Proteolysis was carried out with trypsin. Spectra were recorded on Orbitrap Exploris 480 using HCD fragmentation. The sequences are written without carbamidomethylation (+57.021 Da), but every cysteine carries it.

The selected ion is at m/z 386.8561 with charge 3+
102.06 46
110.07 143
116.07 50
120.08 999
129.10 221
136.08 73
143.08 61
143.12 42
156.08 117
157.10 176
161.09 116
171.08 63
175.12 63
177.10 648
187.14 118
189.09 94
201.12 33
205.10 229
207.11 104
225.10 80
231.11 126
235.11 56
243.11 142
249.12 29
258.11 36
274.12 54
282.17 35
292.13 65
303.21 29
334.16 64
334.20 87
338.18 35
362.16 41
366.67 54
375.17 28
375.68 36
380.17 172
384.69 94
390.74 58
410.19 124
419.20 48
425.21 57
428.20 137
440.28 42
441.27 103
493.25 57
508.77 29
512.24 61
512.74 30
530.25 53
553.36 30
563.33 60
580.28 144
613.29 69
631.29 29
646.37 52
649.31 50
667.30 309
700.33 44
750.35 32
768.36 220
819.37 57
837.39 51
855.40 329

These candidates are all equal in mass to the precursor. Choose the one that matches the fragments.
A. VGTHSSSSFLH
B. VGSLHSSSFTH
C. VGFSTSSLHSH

C - VGFSTSSLHSH.

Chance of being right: 99%
Peak assignments:
- imm. H, 110.07
- imm. F, 120.08
- a2, 129.10
- y1, 156.08
- b2, 157.10
- internal ST-28, 161.09
- internal ST-18, 171.08
- internal GF-28, 177.10
- internal ST, 189.09
- internal SL, 201.12
- internal GF, 205.10
- internal FS-28, 207.11
- y2-18, 225.10
- internal FS, 235.11
- y2, 243.11
- internal GFS-18, 274.12
- internal GFS, 292.13
- y6(2+), 334.16
- internal SLH, 338.18
- y3-18, 362.16
- y7-18(2+), 375.68
- y3, 380.17
- y7(2+), 384.69
- y8-18(2+), 419.20
- internal SSLH, 425.21
- y8(2+), 428.20
- y4, 493.25
- y10(2+), 530.25
- y5, 580.28
- y6-18, 649.31
- y7-18, 750.35
- y7, 768.36
- y8-18, 837.39
- y8, 855.40